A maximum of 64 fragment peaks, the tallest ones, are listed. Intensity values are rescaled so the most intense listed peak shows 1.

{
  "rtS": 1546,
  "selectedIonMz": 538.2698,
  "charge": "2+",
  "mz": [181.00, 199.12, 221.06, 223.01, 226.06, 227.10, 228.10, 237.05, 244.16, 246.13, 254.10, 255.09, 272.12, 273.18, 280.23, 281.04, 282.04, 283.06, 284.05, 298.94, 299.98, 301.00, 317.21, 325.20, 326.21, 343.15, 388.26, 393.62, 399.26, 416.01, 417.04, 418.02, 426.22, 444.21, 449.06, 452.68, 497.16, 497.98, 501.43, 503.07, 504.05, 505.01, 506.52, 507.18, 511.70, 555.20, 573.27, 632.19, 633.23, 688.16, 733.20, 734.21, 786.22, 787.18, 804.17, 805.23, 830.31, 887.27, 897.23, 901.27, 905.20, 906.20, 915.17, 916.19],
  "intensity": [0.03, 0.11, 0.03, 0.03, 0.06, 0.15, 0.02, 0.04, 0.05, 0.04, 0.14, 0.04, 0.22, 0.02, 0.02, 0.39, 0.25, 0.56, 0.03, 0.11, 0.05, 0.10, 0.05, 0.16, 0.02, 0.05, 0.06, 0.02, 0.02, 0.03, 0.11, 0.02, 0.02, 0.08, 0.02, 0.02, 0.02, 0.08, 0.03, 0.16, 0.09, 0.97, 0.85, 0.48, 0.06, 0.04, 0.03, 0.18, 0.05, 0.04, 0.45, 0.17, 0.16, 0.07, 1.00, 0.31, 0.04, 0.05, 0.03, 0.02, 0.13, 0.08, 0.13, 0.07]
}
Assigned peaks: 246.13 (y(2)); 317.21 (y(3)); 388.26 (y(4)); 503.07 (y(5)); 632.19 (y(6)); 733.20 (y(7)); 804.17 (y(8)); 905.20 (y(9)); 272.12 (b(2)); 343.15 (b(3)); 444.21 (b(4)); 573.27 (b(5)); 688.16 (b(6)); 830.31 (b(8)); 901.27 (b(9)); 298.94 (y(3)-H2O); 786.22 (y(8)-H2O); 887.27 (y(9)-H2O); 254.10 (b(2)-H2O); 325.20 (b(3)-H2O); 426.22 (b(4)-H2O); 555.20 (b(5)-H2O); 244.16 (a(2)); 633.23 (y(6)+i); 734.21 (y(7)+i); 805.23 (y(8)+i); 906.20 (y(9)+i)
Likeliest peptide: [+57.0215]-LTATEDAAAR
Chance of being right: 0.65
Neutral mass: 1074.525 Da

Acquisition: Taxonomy: Pseudomonas putida KT2440. The sample: strain: KT2440; material: PHA granules; medium: M63 nitrogen-limited minimal medium with 15 mM sodium octanoate; time: 24 hours; extract: glycerol gradient granule isolation. Peptides were produced with trypsin as the protease. The measurements used LTQ Orbitrap Velos as the mass spectrometer and CID for fragmentation. Fragment m/z values are accurate only to about 0.5.